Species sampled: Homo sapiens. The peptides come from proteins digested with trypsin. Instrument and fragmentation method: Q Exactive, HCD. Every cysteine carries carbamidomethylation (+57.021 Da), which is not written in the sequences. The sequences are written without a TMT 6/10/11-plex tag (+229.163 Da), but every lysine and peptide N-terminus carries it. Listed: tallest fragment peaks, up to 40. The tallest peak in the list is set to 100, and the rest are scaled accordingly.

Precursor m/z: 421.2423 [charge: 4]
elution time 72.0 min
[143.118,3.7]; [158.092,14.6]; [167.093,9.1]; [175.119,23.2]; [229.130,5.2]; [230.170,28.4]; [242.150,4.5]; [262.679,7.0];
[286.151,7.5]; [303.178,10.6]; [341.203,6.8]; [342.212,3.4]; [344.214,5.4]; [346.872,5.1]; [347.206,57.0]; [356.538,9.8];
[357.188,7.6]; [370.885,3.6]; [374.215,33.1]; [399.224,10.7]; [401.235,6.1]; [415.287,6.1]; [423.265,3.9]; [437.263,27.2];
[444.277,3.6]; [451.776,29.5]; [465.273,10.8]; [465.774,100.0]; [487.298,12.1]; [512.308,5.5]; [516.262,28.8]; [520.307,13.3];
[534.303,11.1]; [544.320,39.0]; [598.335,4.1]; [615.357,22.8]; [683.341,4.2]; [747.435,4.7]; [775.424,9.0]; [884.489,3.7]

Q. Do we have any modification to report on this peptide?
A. No, none.

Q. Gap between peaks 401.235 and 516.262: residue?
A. For a gap of 115.027, the match is aspartate (D), with residue mass 115.027.

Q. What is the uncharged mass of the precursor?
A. Subtract 1.00728 from the m/z and multiply the result by 4: 1680.940 Da.

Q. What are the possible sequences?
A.
* NGDKGHAGLAGAR - 99%

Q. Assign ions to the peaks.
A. y1 (175.119), y3 (303.178), y4 (374.215), y5 (487.298), y6 (544.320), y7 (615.357), b1 (344.214), b2 (401.235), b3 (516.262), b4²⁺ (437.263), b5²⁺ (465.774), b6²⁺ (534.303), b6³⁺ (356.538), b8²⁺ (598.335), b8³⁺ (399.224), y1-NH3 (158.092), y2-NH3 (229.130), y3-NH3 (286.151), y4-NH3 (357.188), int AGL (242.150), int KG (415.287), tag ion (230.170)

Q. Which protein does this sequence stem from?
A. Collagen alpha-2(I) chain (COL1A2, P08123), residues 507 to 519.